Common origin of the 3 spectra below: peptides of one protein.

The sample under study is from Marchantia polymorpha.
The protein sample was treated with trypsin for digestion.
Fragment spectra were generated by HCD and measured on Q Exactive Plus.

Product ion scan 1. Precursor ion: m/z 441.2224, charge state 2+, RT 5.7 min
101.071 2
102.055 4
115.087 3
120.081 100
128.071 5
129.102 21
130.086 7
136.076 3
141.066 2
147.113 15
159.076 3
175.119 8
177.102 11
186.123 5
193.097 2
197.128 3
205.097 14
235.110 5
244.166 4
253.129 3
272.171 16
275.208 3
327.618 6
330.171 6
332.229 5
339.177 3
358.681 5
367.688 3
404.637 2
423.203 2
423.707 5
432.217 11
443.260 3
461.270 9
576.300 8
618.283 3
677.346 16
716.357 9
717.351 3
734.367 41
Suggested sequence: FGTDEGKK (prob. 99%)
Peak labels:
120.081,immonium F
734.367,y7
129.102,y1-H2O
677.346,y6
147.113,y1
205.097,b2
432.217,prec-H2O++
177.102,a2
716.357,y7-H2O
461.270,y4
576.300,y5
130.086,y1-NH3
330.171,y6-H2O++
332.229,y3
186.123,GK internal
358.681,y7-H2O++
102.055,immonium E
159.076,GT internal
443.260,y4-H2O
367.688,y7++
339.177,y6++
275.208,y2
141.066,GT-H2O internal

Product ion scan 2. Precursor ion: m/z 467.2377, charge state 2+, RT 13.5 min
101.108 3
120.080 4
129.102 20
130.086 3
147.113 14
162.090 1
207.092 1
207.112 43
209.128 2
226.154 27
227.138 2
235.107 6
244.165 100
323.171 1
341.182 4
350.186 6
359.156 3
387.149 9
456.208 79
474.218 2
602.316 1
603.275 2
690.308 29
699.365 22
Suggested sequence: SFPKDDPK (prob. 99%)
Peak labels:
244.165,y2
456.208,y4-H2O
207.112,a2
690.308,b6
226.154,y2-H2O
699.365,y6
129.102,y1-H2O
147.113,y1
235.107,b2
350.186,y6++
341.182,y3-H2O
120.080,immonium F
359.156,KDD internal
130.086,y1-NH3
101.108,immonium K
474.218,y4
227.138,y2-NH3
602.316,y5

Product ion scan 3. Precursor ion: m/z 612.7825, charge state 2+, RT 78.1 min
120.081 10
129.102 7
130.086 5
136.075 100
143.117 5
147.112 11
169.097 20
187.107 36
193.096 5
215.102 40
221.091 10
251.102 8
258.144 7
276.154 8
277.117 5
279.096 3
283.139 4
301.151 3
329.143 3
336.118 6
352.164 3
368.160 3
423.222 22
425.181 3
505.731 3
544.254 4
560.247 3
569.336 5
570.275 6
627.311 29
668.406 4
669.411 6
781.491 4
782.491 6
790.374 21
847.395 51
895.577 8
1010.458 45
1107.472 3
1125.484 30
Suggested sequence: VDYGYGFFEK (prob. 99%)
Peak labels:
136.075,immonium Y
847.395,y7
1010.458,y8
215.102,b2
187.107,a2
1125.484,y9
627.311,y5
423.222,y3
790.374,y6
147.112,y1
221.091,YG internal
120.081,immonium F
276.154,y2
251.102,DY-CO internal
258.144,y2-H2O
129.102,y1-H2O
336.118,DYG internal
130.086,y1-NH3
193.096,YG-CO internal
277.117,FE internal
352.164,GFF internal
1107.472,y9-H2O
368.160,YGF internal
505.731,y8++
425.181,GYGF internal
279.096,DY internal
Apparently also in the isolation window: GDGVILVSPPLR/2 at m/z 611.86, with b4 329.143, y5 569.336, y6 668.406, y7 781.491

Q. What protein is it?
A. Ribosomal protein L3 (AXG93_461s1200, A0A176VDP4).

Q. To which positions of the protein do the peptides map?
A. SFPKDDPK (31-38), FGTDEGKK (137-144), VDYGYGFFEK (195-204).

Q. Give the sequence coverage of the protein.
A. 26/389 residues (7%).